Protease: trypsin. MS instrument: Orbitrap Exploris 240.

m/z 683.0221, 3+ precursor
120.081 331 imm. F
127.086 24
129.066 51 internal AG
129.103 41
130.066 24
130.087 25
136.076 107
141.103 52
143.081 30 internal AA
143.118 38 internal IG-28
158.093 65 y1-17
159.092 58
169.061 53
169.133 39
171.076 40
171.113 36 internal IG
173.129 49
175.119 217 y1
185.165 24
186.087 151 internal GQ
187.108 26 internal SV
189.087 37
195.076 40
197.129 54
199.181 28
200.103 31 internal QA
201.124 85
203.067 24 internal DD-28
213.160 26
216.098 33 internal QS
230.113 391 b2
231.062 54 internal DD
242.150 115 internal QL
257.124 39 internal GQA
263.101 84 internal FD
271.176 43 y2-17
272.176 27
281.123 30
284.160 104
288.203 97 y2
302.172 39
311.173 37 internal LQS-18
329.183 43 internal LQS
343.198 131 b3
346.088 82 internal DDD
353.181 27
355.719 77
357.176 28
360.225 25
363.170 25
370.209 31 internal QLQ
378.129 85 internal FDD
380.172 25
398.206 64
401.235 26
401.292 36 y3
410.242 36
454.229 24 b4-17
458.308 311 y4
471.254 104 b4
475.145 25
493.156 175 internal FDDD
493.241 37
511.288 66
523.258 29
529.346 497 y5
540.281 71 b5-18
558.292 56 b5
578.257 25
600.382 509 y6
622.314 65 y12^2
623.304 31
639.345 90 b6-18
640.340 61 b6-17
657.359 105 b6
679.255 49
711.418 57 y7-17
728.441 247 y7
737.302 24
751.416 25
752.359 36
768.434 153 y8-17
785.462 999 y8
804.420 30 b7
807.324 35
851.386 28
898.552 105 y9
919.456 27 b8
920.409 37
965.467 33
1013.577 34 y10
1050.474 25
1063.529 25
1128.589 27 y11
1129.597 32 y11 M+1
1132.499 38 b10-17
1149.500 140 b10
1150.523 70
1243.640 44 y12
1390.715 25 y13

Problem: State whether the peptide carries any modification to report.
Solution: No, there is none to report.

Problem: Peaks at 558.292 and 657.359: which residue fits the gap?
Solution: Here the gap is 99.067, a match for valine (V) with its residue mass of 99.068.

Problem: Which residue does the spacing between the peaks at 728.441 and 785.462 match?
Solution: The two peaks differ by 57.021; this matches glycine (G), residue mass 57.021.

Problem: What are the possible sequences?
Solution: TQLQSVFDDDIGQAAGLLR
Confidence in the match: 0.99